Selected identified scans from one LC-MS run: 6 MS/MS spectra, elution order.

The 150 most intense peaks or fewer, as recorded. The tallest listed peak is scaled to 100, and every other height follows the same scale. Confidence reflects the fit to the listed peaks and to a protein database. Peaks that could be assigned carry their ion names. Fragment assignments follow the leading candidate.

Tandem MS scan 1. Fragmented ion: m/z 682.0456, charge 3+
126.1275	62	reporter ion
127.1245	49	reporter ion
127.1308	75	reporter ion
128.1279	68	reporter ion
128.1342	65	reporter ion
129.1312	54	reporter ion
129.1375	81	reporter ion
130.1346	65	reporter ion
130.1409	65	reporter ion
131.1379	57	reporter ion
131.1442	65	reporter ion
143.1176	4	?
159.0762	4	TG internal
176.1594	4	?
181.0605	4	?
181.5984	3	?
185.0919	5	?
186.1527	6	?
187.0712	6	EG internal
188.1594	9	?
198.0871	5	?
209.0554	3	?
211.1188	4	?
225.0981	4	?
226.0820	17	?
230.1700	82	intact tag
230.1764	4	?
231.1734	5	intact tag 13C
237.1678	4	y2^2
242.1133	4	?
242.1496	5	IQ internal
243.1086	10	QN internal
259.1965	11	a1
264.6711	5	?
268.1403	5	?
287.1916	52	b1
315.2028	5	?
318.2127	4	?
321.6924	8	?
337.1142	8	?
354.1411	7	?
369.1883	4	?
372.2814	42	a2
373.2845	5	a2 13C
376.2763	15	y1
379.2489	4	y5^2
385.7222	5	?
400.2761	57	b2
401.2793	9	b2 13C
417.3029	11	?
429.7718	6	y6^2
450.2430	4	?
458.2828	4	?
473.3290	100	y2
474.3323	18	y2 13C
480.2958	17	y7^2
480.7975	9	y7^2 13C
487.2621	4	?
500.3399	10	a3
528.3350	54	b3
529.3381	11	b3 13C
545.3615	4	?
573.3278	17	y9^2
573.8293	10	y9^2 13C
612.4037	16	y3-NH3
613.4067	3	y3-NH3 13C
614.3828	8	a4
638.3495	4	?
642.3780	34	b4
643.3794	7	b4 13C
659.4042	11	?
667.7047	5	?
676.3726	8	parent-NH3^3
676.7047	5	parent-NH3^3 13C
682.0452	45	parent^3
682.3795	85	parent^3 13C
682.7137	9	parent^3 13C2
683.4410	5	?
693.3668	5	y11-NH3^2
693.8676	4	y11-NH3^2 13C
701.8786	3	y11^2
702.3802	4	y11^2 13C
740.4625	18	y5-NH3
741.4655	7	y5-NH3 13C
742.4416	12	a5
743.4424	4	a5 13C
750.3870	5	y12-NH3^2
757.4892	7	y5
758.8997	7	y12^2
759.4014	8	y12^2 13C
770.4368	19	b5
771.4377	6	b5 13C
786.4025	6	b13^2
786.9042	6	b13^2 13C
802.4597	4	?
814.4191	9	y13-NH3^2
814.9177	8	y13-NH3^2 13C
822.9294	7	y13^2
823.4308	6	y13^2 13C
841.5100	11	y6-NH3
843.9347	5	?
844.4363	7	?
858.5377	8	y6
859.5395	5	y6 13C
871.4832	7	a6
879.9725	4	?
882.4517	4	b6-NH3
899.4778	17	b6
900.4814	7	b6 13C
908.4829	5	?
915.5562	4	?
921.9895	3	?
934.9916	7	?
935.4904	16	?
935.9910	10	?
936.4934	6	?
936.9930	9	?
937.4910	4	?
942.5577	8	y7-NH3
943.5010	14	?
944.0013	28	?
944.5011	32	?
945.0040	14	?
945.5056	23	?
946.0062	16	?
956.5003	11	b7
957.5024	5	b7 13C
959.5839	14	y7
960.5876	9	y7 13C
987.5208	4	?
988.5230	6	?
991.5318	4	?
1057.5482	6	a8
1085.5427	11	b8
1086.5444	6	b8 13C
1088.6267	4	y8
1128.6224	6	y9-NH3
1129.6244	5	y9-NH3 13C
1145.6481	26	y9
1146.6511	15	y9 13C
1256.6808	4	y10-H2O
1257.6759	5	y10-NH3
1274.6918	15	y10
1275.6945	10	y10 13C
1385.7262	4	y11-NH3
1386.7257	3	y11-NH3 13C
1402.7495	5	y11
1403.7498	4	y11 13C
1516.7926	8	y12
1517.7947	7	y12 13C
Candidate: (+229.16)-GIQNQEGETTGARPK(+229.16)
Probability: 99%
Other candidates: -
Mods: a TMT 6/10/11-plex tag on the N-terminus and a TMT 6/10/11-plex tag on K15

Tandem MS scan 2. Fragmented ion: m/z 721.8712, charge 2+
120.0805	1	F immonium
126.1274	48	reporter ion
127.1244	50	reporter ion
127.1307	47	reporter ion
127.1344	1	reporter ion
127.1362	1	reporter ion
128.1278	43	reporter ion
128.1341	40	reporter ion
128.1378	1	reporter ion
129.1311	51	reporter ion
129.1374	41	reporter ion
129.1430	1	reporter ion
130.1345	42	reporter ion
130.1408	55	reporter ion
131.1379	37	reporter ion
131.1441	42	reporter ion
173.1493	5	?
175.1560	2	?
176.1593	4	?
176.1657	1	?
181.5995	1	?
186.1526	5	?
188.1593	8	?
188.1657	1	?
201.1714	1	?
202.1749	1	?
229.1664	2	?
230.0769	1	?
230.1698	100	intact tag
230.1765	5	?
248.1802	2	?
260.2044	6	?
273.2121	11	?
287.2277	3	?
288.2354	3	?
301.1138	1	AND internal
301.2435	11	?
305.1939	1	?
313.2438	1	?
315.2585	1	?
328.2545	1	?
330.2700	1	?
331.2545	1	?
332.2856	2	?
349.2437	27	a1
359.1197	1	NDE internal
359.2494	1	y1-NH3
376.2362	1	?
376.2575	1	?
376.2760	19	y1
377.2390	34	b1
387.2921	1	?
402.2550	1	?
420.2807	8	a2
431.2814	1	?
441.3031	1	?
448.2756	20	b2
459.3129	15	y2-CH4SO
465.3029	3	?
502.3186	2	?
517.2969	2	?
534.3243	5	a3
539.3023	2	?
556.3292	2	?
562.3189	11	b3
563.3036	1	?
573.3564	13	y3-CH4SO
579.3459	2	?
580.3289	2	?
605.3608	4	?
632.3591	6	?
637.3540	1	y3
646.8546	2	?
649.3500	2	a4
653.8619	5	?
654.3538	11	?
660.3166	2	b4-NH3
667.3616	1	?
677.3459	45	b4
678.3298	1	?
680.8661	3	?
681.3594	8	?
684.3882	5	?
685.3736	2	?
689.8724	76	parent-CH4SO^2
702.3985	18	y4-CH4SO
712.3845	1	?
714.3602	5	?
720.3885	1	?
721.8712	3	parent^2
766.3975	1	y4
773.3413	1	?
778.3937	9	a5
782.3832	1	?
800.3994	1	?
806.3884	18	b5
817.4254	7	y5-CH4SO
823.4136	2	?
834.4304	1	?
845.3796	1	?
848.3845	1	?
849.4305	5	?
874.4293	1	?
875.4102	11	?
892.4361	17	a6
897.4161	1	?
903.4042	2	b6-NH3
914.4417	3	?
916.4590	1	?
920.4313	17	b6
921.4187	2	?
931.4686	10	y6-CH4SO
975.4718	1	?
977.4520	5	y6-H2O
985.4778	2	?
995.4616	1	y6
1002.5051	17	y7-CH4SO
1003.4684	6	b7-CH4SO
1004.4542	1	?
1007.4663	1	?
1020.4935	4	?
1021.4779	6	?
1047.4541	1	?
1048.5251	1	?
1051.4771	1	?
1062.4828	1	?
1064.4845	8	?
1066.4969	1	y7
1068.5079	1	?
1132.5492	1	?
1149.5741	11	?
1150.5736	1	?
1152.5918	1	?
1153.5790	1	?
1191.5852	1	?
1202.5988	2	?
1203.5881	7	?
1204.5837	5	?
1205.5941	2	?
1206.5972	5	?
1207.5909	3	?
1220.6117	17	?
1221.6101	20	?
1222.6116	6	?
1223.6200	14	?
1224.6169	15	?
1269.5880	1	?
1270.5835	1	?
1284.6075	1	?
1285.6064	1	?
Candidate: (+229.16)-FANDENM(+15.99)K(+229.16)
Probability: 99%
Other candidates: -
Mods: a TMT 6/10/11-plex tag on the N-terminus, oxidation on M7 and a TMT 6/10/11-plex tag on K8

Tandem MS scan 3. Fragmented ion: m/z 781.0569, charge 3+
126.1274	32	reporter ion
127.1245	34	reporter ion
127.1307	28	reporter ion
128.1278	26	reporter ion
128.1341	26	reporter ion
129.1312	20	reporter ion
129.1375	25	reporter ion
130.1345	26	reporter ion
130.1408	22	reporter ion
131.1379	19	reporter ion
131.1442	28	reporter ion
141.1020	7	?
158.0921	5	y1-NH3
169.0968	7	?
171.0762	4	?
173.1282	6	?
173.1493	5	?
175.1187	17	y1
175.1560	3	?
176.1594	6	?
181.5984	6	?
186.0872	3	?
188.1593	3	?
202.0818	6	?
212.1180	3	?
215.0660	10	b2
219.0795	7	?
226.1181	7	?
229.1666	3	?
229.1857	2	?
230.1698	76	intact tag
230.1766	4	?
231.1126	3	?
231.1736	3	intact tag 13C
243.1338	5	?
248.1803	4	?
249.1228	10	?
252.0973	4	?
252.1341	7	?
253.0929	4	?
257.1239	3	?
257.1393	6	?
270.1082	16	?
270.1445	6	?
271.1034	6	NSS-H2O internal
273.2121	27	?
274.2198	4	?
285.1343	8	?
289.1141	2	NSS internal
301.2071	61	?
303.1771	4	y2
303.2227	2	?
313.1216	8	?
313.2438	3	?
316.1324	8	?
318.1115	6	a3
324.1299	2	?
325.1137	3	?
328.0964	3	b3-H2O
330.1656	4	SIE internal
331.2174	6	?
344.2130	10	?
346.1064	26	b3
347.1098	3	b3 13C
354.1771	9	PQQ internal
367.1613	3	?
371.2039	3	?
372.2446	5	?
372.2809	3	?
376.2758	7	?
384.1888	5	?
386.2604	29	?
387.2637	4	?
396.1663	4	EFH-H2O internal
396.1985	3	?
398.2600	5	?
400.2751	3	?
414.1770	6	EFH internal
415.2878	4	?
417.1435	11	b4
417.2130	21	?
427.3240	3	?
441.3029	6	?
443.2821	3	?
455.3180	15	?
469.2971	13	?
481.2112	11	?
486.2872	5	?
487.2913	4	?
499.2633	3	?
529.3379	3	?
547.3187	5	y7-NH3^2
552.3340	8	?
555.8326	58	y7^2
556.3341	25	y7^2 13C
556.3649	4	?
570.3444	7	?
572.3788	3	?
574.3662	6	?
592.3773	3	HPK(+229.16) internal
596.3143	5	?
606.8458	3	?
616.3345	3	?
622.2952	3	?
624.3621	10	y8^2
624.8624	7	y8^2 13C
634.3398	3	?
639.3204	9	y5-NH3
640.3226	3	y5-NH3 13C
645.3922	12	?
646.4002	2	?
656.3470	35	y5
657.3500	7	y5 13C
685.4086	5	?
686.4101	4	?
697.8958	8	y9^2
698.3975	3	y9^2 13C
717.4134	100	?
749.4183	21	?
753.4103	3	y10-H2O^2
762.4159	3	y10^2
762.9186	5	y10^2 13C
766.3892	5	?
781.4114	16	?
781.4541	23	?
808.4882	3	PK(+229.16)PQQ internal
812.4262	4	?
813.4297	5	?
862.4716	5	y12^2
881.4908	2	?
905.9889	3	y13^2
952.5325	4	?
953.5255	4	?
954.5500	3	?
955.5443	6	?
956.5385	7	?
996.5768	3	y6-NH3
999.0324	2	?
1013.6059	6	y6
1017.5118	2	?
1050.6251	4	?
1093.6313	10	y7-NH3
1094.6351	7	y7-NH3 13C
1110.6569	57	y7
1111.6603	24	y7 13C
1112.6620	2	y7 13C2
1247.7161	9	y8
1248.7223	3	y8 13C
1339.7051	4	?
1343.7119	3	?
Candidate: (+42.01)-GDMANSSIEFHPK(+229.16)PQQQR
Probability: 99%
Other candidates: -
Mods: acetylation on the N-terminus and a TMT 6/10/11-plex tag on K13

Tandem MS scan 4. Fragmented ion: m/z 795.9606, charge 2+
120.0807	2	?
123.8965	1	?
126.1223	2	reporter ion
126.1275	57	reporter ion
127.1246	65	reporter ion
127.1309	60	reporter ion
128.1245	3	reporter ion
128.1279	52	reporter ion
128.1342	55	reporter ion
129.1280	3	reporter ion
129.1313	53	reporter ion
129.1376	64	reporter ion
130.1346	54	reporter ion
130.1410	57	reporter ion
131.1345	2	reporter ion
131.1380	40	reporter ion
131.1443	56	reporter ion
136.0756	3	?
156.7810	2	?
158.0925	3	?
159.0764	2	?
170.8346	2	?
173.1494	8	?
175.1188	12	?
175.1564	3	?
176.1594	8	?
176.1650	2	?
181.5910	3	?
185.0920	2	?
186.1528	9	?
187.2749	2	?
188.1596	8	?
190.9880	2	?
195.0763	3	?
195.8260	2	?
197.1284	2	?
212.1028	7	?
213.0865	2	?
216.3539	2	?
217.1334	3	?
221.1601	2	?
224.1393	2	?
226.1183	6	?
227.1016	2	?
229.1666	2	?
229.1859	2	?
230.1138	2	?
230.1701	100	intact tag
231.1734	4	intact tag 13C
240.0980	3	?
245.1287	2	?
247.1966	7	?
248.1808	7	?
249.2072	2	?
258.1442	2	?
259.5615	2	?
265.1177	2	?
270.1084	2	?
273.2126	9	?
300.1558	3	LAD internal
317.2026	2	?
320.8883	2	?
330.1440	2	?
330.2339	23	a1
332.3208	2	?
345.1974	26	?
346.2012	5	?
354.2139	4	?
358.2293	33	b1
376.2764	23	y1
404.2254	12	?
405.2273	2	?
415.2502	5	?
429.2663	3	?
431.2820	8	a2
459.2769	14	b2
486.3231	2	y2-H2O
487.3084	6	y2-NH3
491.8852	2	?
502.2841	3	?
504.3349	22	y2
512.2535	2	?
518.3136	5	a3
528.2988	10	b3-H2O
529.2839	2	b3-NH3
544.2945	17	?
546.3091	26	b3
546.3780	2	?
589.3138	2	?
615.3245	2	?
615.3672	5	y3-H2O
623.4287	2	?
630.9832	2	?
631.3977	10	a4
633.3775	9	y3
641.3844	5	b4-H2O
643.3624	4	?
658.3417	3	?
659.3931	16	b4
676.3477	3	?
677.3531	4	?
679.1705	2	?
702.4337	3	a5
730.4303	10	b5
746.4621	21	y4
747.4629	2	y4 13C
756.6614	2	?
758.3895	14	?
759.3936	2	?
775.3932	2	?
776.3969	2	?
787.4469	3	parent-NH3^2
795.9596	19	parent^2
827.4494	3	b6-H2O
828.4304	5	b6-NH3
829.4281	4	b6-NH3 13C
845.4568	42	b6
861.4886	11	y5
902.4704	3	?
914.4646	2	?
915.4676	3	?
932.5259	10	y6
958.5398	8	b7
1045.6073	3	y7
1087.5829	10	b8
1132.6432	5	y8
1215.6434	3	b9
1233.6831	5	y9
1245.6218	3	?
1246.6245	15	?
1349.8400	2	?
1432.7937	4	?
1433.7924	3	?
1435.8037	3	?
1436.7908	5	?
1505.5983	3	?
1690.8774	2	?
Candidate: (+229.16)-QTSLADLEQK(+229.16)
Probability: 99%
Other candidates: -
Mods: a TMT 6/10/11-plex tag on the N-terminus and a TMT 6/10/11-plex tag on K10

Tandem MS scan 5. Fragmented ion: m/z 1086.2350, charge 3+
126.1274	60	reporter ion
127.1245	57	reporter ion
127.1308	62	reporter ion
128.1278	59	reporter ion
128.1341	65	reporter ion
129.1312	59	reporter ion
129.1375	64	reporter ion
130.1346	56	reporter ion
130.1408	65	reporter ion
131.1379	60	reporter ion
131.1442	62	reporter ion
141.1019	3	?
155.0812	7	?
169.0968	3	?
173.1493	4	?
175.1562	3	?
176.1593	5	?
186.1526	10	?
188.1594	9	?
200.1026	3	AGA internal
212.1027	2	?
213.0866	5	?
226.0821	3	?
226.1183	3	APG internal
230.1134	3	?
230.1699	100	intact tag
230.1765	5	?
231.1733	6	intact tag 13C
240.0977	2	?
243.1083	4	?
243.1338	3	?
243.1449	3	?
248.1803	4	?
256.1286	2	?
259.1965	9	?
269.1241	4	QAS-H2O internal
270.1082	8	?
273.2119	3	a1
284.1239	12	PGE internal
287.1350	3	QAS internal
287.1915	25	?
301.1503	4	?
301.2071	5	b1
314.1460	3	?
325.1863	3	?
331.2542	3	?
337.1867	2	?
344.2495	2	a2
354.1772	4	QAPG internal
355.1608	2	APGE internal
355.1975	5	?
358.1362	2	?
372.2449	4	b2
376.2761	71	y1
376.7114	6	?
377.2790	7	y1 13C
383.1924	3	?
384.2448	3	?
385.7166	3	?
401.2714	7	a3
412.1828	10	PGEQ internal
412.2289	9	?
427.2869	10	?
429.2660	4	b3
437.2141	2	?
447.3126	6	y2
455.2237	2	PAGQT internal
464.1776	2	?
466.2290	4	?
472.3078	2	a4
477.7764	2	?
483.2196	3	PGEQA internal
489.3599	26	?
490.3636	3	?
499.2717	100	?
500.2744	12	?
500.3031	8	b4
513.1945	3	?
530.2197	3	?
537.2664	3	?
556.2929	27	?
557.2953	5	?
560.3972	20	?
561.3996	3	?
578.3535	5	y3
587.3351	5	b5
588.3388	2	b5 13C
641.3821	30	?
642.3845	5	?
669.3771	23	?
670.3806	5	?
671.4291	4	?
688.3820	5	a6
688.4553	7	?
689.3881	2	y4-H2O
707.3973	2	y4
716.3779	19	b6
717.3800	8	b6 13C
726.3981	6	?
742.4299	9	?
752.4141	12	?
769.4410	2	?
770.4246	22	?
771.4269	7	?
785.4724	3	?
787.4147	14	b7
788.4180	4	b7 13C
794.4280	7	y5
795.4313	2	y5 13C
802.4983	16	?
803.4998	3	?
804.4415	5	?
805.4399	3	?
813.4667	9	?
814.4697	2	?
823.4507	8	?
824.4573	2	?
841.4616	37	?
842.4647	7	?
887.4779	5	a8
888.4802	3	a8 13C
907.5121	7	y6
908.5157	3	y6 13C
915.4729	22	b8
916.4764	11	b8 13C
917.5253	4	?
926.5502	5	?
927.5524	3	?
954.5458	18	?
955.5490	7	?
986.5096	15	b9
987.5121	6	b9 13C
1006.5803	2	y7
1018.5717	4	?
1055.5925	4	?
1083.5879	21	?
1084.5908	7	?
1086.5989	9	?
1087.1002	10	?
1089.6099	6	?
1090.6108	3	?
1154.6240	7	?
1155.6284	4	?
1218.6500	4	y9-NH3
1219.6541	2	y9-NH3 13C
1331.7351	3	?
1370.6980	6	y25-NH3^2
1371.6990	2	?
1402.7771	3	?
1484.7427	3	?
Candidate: (+229.16)-AAGASEAQAPGEQASLPAGQTQVLSEMAK(+229.16)
Probability: 99%
Other candidates: -
Mods: a TMT 6/10/11-plex tag on the N-terminus and a TMT 6/10/11-plex tag on K29
Probable co-eluting peptide: (+229.16)-GPDGLTALEATDNQAIK(+229.16) (2+), giving 384.2448 = b2; 489.3599 = y2; 499.2717 = b3; 556.2929 = b4; 560.3972 = y3; 669.3771 = b5; 688.4553 = y4; 770.4246 = b6; 802.4983 = y5; 841.4616 = b7; 917.5253 = y6; 954.5458 = b8; 1018.5717 = y7; 1083.5879 = b9; 1089.6099 = y8; 1154.6240 = b10; 1331.7351 = y10; 1402.7771 = y11; 1484.7427 = b13

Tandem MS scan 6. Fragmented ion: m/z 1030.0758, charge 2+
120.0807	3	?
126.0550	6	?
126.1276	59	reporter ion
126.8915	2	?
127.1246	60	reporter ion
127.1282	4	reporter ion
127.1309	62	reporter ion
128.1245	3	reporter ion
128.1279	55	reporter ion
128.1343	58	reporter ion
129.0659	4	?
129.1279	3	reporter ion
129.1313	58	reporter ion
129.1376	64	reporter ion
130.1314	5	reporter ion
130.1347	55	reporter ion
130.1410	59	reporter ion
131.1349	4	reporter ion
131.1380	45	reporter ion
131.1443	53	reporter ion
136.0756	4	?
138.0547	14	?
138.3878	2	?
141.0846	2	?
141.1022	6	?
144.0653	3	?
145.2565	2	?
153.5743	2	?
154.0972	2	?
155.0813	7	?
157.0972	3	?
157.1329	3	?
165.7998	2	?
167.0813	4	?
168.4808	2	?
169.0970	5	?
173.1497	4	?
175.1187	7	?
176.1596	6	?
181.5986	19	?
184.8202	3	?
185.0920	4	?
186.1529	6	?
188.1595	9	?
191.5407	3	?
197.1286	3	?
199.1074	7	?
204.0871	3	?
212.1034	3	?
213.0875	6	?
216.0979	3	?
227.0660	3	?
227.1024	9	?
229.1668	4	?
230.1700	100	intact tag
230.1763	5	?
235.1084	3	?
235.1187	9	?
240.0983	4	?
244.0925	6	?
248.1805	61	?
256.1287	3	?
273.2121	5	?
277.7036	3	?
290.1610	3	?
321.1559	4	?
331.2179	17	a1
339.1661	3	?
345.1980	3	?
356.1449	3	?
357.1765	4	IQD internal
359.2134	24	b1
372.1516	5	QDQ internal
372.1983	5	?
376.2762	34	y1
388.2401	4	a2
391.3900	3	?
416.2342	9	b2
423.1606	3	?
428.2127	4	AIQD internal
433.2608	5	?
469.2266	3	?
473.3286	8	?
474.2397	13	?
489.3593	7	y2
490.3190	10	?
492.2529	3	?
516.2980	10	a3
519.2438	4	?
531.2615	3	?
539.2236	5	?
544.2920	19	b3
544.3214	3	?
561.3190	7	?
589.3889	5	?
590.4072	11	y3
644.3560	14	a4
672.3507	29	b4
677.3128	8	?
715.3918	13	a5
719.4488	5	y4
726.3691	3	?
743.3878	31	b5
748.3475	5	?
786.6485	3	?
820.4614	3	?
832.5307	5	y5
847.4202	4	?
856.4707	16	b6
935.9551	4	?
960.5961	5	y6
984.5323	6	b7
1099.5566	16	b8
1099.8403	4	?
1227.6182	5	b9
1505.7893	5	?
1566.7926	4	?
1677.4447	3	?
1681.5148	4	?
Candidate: (+229.16)-EGQQAIQDQLETLK(+229.16)
Probability: 99%
Other candidates: -
Mods: a TMT 6/10/11-plex tag on the N-terminus and a TMT 6/10/11-plex tag on K14

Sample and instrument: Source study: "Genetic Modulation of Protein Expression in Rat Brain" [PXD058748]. Sample origin: Rattus norvegicus. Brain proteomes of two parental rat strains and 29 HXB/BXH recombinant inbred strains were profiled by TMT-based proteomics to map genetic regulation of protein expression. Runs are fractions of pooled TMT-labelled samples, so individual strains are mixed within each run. Conditions of this sample: material: whole brain. Enzyme used for proteolysis: trypsin. Spectra were recorded on Orbitrap Fusion using HCD fragmentation.